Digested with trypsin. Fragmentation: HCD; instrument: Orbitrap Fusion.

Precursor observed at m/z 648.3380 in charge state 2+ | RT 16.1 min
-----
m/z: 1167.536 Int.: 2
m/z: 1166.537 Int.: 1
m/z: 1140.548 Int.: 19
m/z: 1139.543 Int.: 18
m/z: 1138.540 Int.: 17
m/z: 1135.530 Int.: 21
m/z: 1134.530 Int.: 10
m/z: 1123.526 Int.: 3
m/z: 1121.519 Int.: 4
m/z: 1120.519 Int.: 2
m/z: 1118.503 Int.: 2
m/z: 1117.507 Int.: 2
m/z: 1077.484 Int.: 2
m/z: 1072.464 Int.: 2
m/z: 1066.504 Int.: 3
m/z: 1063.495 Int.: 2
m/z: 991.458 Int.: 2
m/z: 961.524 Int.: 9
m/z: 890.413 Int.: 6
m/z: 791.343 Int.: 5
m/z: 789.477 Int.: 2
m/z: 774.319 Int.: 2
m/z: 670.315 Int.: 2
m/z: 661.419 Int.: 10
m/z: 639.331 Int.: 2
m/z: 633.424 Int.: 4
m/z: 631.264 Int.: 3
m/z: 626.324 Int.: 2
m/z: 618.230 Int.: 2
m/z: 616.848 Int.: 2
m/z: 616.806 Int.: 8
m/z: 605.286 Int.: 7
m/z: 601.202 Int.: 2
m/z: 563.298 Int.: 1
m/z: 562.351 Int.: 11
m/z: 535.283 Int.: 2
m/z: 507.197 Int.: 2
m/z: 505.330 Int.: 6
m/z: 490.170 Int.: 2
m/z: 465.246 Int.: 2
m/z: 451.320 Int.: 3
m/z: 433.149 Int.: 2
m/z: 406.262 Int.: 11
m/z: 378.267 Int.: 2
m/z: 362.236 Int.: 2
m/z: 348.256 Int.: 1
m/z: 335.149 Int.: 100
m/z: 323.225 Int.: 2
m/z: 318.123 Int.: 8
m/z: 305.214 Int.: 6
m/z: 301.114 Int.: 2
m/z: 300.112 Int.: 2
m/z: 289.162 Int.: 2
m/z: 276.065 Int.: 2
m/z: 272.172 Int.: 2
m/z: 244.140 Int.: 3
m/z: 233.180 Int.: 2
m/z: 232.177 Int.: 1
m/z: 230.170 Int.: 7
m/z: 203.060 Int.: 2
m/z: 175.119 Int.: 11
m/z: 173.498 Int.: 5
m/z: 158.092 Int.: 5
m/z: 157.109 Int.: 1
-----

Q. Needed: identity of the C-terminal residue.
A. R, arginine.

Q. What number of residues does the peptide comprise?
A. 9 residues long.

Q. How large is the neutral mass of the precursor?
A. 1294.661 Da, which is the difference m/z − 1.00728 multiplied by 2.

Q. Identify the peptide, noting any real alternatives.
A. [+304.2071]-TVGVQGDC[+57.0215]R, almost certain

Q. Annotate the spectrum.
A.
| m/z | ion |
|---|---|
| 157.109 | y1-H2O |
| 158.092 | y1-NH3 |
| 175.119 | y1 |
| 276.065 | DC[+57.0215] internal |
| 301.114 | QGD internal |
| 305.214 | tag ion |
| 318.123 | y2-NH3 |
| 335.149 | y2 |
| 378.267 | a1 |
| 406.262 | b1 |
| 433.149 | y3-NH3 |
| 490.170 | y4-NH3 |
| 505.330 | b2 |
| 507.197 | y4 |
| 562.351 | b3 |
| 618.230 | y5-NH3 |
| 633.424 | a4 |
| 639.331 | precursor-H2O++ |
| 661.419 | b4 |
| 774.319 | y7-NH3 |
| 789.477 | b5 |
| 791.343 | y7 |
| 890.413 | y8 |
| 961.524 | b7 |

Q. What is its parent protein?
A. GMP synthase [glutamine-hydrolyzing] (Gmps, Q4V7C6), residues 516 to 524.

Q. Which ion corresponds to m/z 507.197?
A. mz=507.197; ion=y4; description=the last 4 residues (GDCR), charge 1+

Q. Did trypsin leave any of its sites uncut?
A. There are none.